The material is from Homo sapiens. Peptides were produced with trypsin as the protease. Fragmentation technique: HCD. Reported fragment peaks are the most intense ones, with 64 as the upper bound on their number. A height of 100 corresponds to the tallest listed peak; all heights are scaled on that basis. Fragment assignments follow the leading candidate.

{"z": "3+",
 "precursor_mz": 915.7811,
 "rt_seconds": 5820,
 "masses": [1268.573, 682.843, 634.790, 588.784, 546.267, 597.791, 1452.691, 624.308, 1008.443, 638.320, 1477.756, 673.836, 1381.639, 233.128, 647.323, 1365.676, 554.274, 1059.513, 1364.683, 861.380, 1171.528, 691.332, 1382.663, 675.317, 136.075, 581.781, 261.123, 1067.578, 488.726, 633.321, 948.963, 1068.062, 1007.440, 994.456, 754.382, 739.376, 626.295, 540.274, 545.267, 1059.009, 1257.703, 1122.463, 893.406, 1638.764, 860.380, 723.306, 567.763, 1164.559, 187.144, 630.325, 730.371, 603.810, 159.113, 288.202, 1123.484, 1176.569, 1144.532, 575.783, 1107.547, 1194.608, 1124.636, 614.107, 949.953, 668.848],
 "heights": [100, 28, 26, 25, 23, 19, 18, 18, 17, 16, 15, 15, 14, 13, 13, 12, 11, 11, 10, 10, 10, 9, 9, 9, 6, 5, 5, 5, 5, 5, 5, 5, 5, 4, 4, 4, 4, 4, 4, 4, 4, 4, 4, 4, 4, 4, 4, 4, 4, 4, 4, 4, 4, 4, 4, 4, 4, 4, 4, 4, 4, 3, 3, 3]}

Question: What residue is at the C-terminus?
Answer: Lysine (K).

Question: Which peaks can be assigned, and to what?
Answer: 546.267 is y4 | 675.317 is y5 | 861.380 is y6 | 1008.443 is y7 | 1171.528 is y8 | 1268.573 is y9 | 634.790 is y9++ | 1381.639 is y10 | 691.332 is y10++ | 1452.691 is y11 | 1638.764 is y13 | 893.406 is b7 | 994.456 is b8 | 1107.547 is b9 | 554.274 is b9++ | 597.791 is b10++ | 647.323 is b11++ | 1364.683 is b12 | 682.843 is b12++ | 1477.756 is b13 | 739.376 is b13++ | 488.726 is b8-H2O++ | 545.267 is b9-H2O++ | 1176.569 is b10-H2O | 588.784 is b10-H2O++ | 638.320 is b11-H2O++ | 673.836 is b12-H2O++ | 730.371 is b13-H2O++ | 233.128 is int PY-CO | 261.123 is int PY | 136.075 is Imm-Y | 1365.676 is b12 isotope

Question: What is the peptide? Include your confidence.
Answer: RKYSNEDTLSVALPYFWEHFDK
Certainty: confident
Other candidates: n/a